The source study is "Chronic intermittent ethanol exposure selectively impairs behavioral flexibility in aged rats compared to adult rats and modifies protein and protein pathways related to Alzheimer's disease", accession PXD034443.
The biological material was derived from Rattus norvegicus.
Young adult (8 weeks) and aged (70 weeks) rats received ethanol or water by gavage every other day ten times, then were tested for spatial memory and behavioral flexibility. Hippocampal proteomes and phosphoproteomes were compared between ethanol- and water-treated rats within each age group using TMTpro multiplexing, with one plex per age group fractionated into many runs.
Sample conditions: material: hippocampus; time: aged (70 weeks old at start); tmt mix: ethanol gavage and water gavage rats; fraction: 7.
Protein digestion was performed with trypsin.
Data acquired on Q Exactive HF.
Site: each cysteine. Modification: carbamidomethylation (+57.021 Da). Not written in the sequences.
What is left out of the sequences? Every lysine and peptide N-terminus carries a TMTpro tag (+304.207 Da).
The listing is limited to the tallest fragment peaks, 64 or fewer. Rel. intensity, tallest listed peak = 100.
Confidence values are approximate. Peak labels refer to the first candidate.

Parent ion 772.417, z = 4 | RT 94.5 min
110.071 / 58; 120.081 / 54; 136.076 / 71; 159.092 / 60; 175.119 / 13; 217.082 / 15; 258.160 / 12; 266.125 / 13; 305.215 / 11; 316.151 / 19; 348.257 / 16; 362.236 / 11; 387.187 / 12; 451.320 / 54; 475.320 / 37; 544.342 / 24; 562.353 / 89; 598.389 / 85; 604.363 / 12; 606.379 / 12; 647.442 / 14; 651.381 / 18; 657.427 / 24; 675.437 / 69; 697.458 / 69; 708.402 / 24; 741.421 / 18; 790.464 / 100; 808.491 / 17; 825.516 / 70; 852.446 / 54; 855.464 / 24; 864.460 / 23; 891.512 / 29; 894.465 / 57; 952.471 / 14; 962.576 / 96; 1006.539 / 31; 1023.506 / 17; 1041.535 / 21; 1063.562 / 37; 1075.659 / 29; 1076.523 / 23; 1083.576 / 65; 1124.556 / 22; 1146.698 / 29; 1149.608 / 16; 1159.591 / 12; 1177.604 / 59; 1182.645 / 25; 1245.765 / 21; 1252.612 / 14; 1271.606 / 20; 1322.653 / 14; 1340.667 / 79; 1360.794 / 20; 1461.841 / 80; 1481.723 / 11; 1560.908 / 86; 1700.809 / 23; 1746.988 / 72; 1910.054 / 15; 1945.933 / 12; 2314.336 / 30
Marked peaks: 110.071 (imm(H)) | 120.081 (imm(F)) | 136.076 (imm(Y)) | 159.092 (imm(W)) | 217.082 (internal DT) | 266.125 (internal HQ) | 305.215 (cleaved tag) | 316.151 (internal SID) | 362.236 (b1) | 387.187 (internal TDVA) | 451.320 (y1) | 475.320 (b2) | 544.342 (b3-H2O) | 562.353 (b3) | 598.389 (y2) | 647.442 (a4) | 657.427 (b4-H2O) | 675.437 (b4) | 697.458 (y3) | 790.464 (b5) | 808.491 (y4-NH3) | 825.516 (y4) | 891.512 (b6) | 962.576 (y5) | 1006.539 (b7) | 1063.562 (b8) | 1075.659 (y6) | 1146.698 (y7) | 1149.608 (a9) | 1159.591 (b9-H2O) | 1177.604 (b9) | 1245.765 (y8) | 1322.653 (b10-H2O) | 1340.667 (b10) | 1360.794 (y9) | 1461.841 (y10) | 1560.908 (y11) | 1746.988 (y12) | 1910.054 (y13)
Possible sequences:
1. GLSIDTDGNYWVTDVALHQVFK [secure, 99%]
PTMs: only the fixed ones
Molecular formula: C129[13C]14H218N30[15N]4O41
Source protein: Peptidylglycine alpha-amidating monooxygenase (Pam, P14925)
Location: 586-607
Organism: Rattus norvegicus
Precursor neutral mass: 3085.639 Da